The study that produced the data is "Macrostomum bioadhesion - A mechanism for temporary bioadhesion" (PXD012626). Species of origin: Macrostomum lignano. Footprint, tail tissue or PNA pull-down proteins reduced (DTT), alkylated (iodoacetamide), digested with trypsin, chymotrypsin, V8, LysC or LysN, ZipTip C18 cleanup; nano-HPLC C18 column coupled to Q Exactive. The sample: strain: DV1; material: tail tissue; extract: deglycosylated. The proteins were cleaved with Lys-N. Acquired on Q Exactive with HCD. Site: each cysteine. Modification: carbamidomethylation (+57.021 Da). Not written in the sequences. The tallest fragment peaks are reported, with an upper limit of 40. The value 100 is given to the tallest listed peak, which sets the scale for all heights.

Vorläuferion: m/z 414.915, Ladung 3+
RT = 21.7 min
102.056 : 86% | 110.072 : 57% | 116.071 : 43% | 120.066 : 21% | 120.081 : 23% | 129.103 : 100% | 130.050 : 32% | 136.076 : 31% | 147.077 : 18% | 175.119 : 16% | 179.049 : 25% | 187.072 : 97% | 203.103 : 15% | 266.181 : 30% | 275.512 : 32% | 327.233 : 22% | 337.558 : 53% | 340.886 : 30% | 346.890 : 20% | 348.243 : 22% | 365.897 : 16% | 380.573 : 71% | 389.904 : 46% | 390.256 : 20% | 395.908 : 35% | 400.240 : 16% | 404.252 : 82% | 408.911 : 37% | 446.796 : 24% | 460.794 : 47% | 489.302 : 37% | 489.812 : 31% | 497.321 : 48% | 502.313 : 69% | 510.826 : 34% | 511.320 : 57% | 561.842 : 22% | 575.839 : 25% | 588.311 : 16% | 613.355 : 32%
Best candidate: IRRLRELTEG
Probability: 0.40
Next best: n/a
Precursor neutral mass: 1241.723 Da
Peaks accounted for: 187.072 y2-H2O | 102.056 Imm-E | 404.252 b6-NH3++ | 511.320 b8-NH3++ | 460.794 b7-NH3++ | 408.911 prec-H2O+++ | 510.826 b8-H2O++ | 575.839 b9-NH3++ | 348.243 b5++